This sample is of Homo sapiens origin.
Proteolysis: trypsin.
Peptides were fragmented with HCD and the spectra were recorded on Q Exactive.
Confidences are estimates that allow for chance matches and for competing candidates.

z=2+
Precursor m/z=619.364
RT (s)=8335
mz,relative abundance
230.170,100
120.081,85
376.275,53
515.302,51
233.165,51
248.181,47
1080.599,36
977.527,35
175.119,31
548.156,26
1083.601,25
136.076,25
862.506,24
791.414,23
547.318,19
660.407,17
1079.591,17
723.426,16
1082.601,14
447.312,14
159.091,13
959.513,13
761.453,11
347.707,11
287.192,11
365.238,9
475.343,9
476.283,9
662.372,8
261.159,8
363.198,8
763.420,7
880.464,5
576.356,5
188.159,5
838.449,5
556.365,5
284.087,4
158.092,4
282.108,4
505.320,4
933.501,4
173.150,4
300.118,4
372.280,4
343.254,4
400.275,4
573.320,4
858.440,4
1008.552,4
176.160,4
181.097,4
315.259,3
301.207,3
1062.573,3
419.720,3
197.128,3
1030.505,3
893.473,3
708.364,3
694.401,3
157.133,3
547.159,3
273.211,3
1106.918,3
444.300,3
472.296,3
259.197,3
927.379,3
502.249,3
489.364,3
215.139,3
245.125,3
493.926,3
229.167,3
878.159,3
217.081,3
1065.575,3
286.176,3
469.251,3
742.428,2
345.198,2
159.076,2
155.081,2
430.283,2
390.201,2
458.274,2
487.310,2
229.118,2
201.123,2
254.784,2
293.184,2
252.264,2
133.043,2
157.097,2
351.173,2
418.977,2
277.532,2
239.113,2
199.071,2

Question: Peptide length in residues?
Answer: 7 residues in total.

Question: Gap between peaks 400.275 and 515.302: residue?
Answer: Peak-to-peak difference 115.027; matches aspartate (D), residue mass 115.027.

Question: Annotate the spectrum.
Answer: y1 +K(tmt) 376.275 | y2 +A 447.312 | y3 +E 576.356 | y4 +F 723.426 | y5 +D 838.449 | b1 +(tmt)-G 287.192 | b2 +L 400.275 | b3 +D 515.302 | b4 +F 662.372 | b5 +E 791.414 | y2-NH3 430.283 | a1 259.197 | a2 372.280 | a3 487.310 | a5 763.420 | imm(F) 120.081 | whole tag 230.170

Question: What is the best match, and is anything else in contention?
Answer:
* (tmt)-GLDFEAK(tmt) 0.99

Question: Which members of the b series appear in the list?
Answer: b1, b2, b3, b4 and b5.

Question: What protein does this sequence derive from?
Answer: Cadherin-1 (CDH1, P12830), residues 441 to 447 (shared; other genes: 1).

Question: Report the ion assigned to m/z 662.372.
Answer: Ion: b4. m/z: 662.372. Corresponds to the first 4 residues (GLDF), charge 1+.